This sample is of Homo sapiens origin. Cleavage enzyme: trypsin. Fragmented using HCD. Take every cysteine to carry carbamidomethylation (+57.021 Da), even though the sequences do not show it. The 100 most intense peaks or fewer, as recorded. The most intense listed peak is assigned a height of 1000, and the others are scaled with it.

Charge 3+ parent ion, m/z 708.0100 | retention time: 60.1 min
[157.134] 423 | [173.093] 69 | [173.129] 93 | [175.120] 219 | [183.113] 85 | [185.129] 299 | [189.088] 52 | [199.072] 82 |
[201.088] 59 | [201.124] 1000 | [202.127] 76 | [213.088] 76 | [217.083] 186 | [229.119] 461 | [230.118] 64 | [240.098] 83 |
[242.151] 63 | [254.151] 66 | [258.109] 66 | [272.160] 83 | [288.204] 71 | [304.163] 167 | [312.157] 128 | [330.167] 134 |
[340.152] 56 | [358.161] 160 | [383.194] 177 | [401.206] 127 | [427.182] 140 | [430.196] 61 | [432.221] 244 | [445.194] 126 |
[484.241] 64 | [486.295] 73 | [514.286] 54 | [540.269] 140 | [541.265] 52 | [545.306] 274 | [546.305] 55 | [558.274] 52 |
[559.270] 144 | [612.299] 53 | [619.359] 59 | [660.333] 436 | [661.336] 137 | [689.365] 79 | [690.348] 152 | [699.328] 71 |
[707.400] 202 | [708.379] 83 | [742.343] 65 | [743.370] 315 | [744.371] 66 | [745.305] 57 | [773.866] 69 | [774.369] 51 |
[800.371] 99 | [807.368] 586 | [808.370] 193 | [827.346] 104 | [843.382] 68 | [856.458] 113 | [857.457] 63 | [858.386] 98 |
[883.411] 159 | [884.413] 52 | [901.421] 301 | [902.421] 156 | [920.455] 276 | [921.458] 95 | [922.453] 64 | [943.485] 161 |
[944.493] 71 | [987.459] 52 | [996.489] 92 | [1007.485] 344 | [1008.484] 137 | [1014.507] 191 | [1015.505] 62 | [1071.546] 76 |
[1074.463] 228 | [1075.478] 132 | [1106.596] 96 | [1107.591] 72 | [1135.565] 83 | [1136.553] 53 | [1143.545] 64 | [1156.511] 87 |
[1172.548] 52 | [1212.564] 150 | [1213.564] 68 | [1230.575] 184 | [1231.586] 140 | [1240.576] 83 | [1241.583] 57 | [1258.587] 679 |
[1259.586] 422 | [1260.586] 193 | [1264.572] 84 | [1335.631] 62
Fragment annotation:
175.120,y(1) +R
304.163,y(2) +E
432.221,y(3) +Q
545.306,y(4) +L
660.333,y(5) +D
807.368,y(6) +M(ox)
920.455,y(7) +L
1007.485,y(8) +S
1264.572,y(10) +EQ
1335.631,y(11) +A
229.119,b(2) +DL
358.161,b(3) +E
445.194,b(4) +S
558.274,b(5) +L
987.459,b(9)
743.370,y(6)-64
856.458,y(7)-64
943.485,y(8)-64
1071.546,y(9)-64
559.270,y(9)-18(2+)
773.866,y(13)-18(2+)
340.152,b(3)-18
427.182,b(4)-18
540.269,b(5)-18
201.124,a(2)
330.167,a(3)
173.093,internal TA
189.088,internal ES-28
199.072,internal ES-18
201.088,internal AE
217.083,internal ES
240.098,internal EQ-18
242.151,internal LQ
258.109,internal EQ
430.196,internal QTAE
202.127,a(2) 13C
546.305,y(4) 13C
661.336,y(5) 13C
744.371,y(6)-64 13C
774.369,y(13)-18(2+) 13C
808.370,y(6) 13C
857.457,y(7)-64 13C
921.458,y(7) 13C
922.453,y(7) 13C2
944.493,y(8)-64 13C
1008.484,y(8) 13C
Putative peptide: DLESLQTAEQSLM(ox)DLQER - 99%
Modified residues: oxidation on M13
Formula: C86H144N24O36S
Mass error: +8.8 ppm
Backbone bonds with an ion: 15 of 17
From protein: Stromal interaction molecule 2 (STIM2, Q9P246)
Residues: 251-268
Organism: Homo sapiens
Measured neutral mass: 2121.008 Da
Order not shown by the fragments: D1-L2, Q6-T7